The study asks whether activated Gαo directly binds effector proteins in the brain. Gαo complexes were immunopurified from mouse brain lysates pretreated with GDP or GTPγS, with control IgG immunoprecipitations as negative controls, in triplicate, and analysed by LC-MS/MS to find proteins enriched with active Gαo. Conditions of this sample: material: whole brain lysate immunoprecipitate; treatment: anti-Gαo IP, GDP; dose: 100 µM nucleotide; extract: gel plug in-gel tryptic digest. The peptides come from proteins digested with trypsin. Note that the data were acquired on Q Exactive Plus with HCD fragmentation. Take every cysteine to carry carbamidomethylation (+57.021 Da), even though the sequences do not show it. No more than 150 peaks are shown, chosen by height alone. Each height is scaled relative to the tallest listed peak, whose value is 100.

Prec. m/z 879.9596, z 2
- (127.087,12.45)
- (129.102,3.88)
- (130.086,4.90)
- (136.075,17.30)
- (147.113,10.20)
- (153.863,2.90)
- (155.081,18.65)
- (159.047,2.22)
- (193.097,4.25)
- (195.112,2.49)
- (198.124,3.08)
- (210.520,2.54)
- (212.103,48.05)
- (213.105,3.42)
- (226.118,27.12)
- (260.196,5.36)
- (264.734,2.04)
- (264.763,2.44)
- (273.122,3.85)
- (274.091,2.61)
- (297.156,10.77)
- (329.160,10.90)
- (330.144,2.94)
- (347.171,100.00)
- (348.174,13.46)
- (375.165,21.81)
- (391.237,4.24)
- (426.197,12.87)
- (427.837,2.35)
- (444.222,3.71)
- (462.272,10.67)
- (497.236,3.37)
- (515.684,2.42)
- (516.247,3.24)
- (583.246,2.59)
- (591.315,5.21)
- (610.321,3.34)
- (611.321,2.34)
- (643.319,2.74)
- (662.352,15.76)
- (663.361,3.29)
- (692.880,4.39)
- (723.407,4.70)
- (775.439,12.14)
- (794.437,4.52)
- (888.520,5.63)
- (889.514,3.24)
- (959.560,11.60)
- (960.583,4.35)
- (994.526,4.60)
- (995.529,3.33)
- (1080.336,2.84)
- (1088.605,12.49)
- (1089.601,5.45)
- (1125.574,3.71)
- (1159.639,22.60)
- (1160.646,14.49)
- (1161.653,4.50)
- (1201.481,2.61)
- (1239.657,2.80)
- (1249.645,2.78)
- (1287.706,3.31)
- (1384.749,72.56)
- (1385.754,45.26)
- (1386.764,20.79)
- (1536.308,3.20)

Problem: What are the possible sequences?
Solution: {"GPGYPQAEALLAEAMLK": "99%"}

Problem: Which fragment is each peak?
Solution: 127.087 = a2; 129.102 = y1-H2O; 130.086 = y1-NH3; 136.075 = imm. Y; 147.113 = y1; 155.081 = b2; 198.124 = internal PQ-CO; 212.103 = b3; 213.105 = b3 13C; 226.118 = internal PQ; 260.196 = y2; 297.156 = internal PQA; 347.171 = a4; 348.174 = a4 13C; 375.165 = b4; 391.237 = y3; 426.197 = internal PQAE; 462.272 = y4; 497.236 = internal PQAEA; 583.246 = b6-NH3; 591.315 = y5; 610.321 = internal PQAEAL; 611.321 = internal PQAEAL 13C; 662.352 = y6; 663.361 = y6 13C; 692.880 = y13 2+; 775.439 = y7; 888.520 = y8; 959.560 = y9; 1088.605 = y10; 1089.601 = y10 13C; 1159.639 = y11; 1160.646 = y11 13C; 1161.653 = y11 13C2; 1287.706 = y12; 1384.749 = y13; 1385.754 = y13 13C; 1386.764 = y13 13C2

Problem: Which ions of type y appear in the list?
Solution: y1, y2, y3, y4, y5, y6, y7, y8, y9, y10, y11, y12 and y13.

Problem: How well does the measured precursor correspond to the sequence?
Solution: The theoretical m/z is 879.9584, which gives an error of +1.4 ppm.

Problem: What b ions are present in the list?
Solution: b2, b3 and b4.